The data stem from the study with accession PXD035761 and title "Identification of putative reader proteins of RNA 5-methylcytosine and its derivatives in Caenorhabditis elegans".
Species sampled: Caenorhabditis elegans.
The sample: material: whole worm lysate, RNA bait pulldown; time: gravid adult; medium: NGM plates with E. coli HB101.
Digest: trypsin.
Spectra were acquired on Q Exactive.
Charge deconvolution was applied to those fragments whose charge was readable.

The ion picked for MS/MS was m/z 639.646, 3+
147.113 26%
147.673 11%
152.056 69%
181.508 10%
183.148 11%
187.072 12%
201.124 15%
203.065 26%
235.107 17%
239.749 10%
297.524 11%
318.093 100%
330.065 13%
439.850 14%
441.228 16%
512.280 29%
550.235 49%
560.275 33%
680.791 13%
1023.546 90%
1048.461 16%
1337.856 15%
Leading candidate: SDDISFASAPILSHDDVK, tentative
Measured neutral mass: 1915.916 Da
Fragment assignments:
318.093 → b3
1023.546 → y9
512.280 → y9^2
203.065 → b2
147.113 → y1
235.107 → internal SF
201.124 → internal IS